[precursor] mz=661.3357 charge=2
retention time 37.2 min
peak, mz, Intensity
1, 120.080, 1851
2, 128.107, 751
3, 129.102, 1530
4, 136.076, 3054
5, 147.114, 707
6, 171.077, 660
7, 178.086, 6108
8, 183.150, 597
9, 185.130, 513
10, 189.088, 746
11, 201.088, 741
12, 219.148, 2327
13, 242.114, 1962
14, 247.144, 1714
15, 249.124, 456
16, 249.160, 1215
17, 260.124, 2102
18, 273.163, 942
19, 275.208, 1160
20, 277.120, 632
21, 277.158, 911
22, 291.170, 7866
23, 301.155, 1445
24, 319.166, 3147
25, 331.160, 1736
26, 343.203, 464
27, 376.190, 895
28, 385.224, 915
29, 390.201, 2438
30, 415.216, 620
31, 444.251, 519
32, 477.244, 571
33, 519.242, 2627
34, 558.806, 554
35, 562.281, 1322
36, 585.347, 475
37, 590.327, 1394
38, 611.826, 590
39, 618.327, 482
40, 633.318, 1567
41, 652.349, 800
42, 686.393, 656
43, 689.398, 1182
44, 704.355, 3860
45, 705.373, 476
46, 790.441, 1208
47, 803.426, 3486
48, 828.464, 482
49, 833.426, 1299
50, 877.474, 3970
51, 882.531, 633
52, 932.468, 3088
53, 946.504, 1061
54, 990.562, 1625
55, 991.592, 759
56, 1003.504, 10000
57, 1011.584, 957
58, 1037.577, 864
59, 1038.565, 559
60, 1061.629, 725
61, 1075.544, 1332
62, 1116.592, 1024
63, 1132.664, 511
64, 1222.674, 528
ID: [+42.0106]-YLAEVAAGDDKK 0.99
Mods: acetylation on the N-terminus
Calculated mass: 1320.6561 Da
Share of listed intensity explained: 55%
Bond coverage: 9 of 11
Protein match: 14-3-3 protein zeta/delta (YWHAZ, P63104)
Position in protein: 128-139
Species: Homo sapiens
Order taken from the database: G8-D10
Assignments:
m/z 1003.504: y10
m/z 291.170: a2
m/z 178.086: a1
m/z 704.355: y7
m/z 803.426: y8
m/z 319.166: b2
m/z 932.468: y9
m/z 136.076: imm Y
m/z 519.242: b4
m/z 390.201: b3
m/z 633.318: y6
m/z 129.102: y1-H2O
m/z 301.155: b2-H2O
m/z 562.281: y5
m/z 275.208: y2
m/z 1116.592: y11
m/z 201.088: internal-AE
m/z 147.114: y1
m/z 558.806: y11^2
m/z 185.130: internal-LA

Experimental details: Origin (species): Homo sapiens. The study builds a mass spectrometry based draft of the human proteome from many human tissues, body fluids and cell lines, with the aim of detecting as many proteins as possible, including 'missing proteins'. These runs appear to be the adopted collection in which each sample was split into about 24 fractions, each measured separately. Digestion: trypsin. Fragmented by HCD.